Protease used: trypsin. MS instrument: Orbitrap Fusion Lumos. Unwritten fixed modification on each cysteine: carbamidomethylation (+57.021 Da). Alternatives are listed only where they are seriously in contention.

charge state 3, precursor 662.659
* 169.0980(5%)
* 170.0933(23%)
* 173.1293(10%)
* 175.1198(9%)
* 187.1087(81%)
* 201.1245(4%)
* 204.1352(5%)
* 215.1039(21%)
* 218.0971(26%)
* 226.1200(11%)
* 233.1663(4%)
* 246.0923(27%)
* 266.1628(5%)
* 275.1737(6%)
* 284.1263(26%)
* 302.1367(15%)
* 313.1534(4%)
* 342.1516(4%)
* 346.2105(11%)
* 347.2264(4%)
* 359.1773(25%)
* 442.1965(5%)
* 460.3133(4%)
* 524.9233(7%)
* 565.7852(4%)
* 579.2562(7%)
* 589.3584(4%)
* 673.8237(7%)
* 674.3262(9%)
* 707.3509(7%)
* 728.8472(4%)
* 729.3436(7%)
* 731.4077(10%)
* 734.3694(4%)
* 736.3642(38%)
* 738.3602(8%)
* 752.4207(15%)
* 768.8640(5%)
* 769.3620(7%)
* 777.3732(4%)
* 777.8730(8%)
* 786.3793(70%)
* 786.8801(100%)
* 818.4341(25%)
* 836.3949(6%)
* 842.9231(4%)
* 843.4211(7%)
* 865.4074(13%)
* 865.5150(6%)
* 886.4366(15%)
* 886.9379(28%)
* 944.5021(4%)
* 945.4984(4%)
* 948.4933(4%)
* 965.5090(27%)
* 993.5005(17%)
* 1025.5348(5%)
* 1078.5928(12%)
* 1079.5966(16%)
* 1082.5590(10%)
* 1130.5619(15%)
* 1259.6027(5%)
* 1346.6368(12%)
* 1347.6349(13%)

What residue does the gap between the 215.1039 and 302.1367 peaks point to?
Gap 87.0328: serine (S), residue mass 87.0320.

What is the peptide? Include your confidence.
1. DVSLPQSEHKEPWFMR [confident, 99%]

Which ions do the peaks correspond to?
173.1293 -> internal-SL-CO | 175.1198 -> y_1 | 187.1087 -> a_2 | 201.1245 -> internal-SL | 215.1039 -> b_2 | 226.1200 -> internal-PQ | 266.1628 -> internal-HK | 284.1263 -> b_3-H2O | 302.1367 -> b_3 | 313.1534 -> internal-PQS | 442.1965 -> internal-PQSE | 565.7852 -> y_8++ | 579.2562 -> internal-PQSEH | 673.8237 -> y_10++ | 674.3262 -> y_10++ iso1 | 707.3509 -> internal-PQSEHK | 728.8472 -> y_11-H2O++ | 729.3436 -> y_11-NH3++ | 736.3642 -> y_5 | 777.3732 -> y_12-H2O++ | 777.8730 -> y_12-NH3++ | 786.3793 -> y_12++ | 786.8801 -> y_12++ iso1 | 842.9231 -> y_13++ | 843.4211 -> y_13++ iso1 | 865.4074 -> y_6 | 886.4366 -> y_14++ | 886.9379 -> y_14++ iso1 | 993.5005 -> y_7 | 1130.5619 -> y_8 | 1259.6027 -> y_9 | 1346.6368 -> y_10 | 1347.6349 -> y_10 iso1
Likely interfering peptide: NMLFSGTNIAAGK (2+), giving 204.1352 -> y_2 | 246.0923 -> b_2 | 275.1737 -> y_3 | 346.2105 -> y_4 | 359.1773 -> b_3 | 731.4077 -> y_8 | 965.5090 -> y_10 | 1078.5928 -> y_11